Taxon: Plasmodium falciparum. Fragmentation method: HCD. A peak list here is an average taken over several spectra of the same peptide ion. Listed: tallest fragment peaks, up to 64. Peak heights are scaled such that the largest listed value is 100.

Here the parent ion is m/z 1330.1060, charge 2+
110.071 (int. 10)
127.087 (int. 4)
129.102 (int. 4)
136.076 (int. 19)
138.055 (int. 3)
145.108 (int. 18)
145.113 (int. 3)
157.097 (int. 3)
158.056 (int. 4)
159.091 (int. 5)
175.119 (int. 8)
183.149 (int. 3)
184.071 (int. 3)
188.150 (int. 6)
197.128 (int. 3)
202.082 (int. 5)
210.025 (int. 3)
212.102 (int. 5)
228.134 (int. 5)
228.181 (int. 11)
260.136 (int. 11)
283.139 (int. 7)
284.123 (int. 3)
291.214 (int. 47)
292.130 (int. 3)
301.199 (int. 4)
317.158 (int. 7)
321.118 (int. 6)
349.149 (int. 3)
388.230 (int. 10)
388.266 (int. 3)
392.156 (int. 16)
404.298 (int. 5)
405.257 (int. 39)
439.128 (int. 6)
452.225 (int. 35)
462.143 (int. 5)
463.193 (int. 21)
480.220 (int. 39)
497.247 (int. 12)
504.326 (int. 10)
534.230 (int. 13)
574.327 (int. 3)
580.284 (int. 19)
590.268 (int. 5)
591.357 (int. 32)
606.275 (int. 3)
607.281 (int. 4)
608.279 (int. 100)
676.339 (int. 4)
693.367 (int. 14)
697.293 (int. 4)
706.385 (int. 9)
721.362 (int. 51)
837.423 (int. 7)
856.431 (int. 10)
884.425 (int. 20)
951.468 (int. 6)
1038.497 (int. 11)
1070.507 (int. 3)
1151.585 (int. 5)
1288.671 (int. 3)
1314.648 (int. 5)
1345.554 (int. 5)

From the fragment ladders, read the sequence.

Converting the precursor at m/z 1330.1060 (2+) to neutral mass gives 2658.197 Da.

y series, read from the C-terminus, beginning at water plus a proton (19.018):
y1 291.214: +272.196 = K(+144.10)
y2 405.257: +114.043 = N
y3 504.326: +99.069 = V
y4 591.357: +87.031 = S
y5 706.385: +115.028 = D
y6 837.423: +131.038 = M
y7 951.468: +114.045 = N
y8 1038.497: +87.029 = S
y9 1151.585: +113.088 = L/I
y10 1314.648: +163.063 = Y
Final y -> MH+: 1344.56 = unidentified residues

With a proton (1.007) as the starting point, the b ladder from the N-terminus reads:
b1 260.136: +259.129 = D with the terminal +144.10
b2 317.158: +57.022 = G
b3 480.220: +163.062 = Y
b4 608.279: +128.059 = Q
b5 721.362: +113.083 = L/I
b6 884.425: +163.063 = Y
b7 1070.507: +186.082 = W
b? 1345.554: +275.047 = unidentified residues

So far the sequence reads [iTRAQ4plex]-DGYQLYW<275.047>YLSNMDSVNK[iTRAQ4plex], with masses in place of the unread parts. Read L as L or I.

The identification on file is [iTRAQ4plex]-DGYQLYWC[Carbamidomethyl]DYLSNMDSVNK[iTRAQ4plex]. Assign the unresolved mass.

275.047 = C[Carbamidomethyl]D (calculated 275.058)
The peptide's calculated mass is 2658.197 Da.

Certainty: firm, 99%
Marked peaks:
mz,ion
608.279,b4
721.362,b5
291.214,y1
405.257,y2
480.220,b3
452.225,a3
591.357,y4
884.425,b6
580.284,a4
136.076,Imm-Y
145.108,whole tag
693.367,a5
260.136,b1
1038.497,y8
504.326,y3
856.431,a6
388.230,y2-NH3
706.385,y5
837.423,y6
317.158,b2
439.128,int(C[Carbamidomethyl]DY)
951.468,y7
159.091,Imm-W
590.268,b4-H2O
1151.585,y9
462.143,int(WC[Carbamidomethyl]D)
202.082,int(SN)
1314.648,y10
1345.554,b9
184.071,int(SN-H2O)
292.130,int(YQ)
349.149,int(GYQ)
1070.507,b7
574.327,y4-NH3